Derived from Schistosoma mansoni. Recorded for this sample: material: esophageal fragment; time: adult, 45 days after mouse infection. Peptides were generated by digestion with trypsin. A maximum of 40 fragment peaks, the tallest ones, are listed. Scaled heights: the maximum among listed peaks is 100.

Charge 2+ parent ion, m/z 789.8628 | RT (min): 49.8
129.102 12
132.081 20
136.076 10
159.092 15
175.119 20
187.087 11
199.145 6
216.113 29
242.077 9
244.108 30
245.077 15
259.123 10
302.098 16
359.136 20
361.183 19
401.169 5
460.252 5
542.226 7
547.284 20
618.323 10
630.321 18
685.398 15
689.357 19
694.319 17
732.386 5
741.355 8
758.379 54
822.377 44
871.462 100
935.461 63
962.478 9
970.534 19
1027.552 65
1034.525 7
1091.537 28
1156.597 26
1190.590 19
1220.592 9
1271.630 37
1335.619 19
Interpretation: GWDEGVIQM(ox)SVGER
P(correct): 0.99
Formula: C66H103N19O24S | Bond coverage: 10 of 13 | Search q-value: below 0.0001 | Neutral mass: 1577.711 Da
Peak identities: 175.119 (y1) | 361.183 (y3) | 460.252 (y4) | 547.284 (y5) | 694.319 (y6) | 822.377 (y7) | 935.461 (y8) | 1034.525 (y9) | 1220.592 (y11) | 1335.619 (y12) | 244.108 (b2) | 359.136 (b3) | 630.321 (y6-CH4SO) | 758.379 (y7-CH4SO) | 871.462 (y8-CH4SO) | 970.534 (y9-CH4SO) | 1027.552 (y10-CH4SO) | 1156.597 (y11-CH4SO) | 1271.630 (y12-CH4SO) | 216.113 (a2) | 302.098 (internal DEG) | 401.169 (internal DEGV) | 159.092 (imm(W))